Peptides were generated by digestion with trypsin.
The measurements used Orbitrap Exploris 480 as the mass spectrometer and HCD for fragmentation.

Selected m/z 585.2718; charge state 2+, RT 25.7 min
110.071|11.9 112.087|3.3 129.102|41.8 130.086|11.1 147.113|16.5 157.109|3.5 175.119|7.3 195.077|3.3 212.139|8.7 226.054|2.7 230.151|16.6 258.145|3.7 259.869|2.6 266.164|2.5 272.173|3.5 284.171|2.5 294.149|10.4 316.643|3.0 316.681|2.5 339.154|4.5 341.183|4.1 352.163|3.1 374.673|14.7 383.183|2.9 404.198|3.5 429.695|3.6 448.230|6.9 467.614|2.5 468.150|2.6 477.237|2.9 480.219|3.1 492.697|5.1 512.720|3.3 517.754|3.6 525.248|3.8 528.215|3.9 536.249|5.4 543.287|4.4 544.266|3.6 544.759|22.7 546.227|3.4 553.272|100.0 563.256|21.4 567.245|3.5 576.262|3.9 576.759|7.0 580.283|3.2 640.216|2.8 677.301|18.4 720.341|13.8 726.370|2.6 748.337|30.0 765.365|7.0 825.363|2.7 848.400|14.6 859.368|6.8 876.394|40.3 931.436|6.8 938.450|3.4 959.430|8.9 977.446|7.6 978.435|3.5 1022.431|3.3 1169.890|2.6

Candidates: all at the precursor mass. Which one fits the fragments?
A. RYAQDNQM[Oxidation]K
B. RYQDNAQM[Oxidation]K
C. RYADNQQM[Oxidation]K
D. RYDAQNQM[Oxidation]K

Choice B (RYQDNAQM[Oxidation]K). b and y ions that find a matching peak: 6 for A, 9 for B, 5 for C and 6 for D.

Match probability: 99%
Fragment matches:
immonium R-NH3	112.087
y1-H2O	129.102
y1-NH3	130.086
y1	147.113
y2-CH4SO	230.151
y2	294.149
b5++	339.154
b6++	374.673
y3-H2O	404.198
b7-H2O++	429.695
b3	448.230
y5-CH4SO	543.287
b4-NH3	546.227
parent-CH4SO++	553.272
b4	563.256
parent-H2O++	576.262
parent-NH3++	576.759
b5	677.301
a6	720.341
b6	748.337
a7	848.400
b7-NH3	859.368
b7	876.394
b8-CH4SO	959.430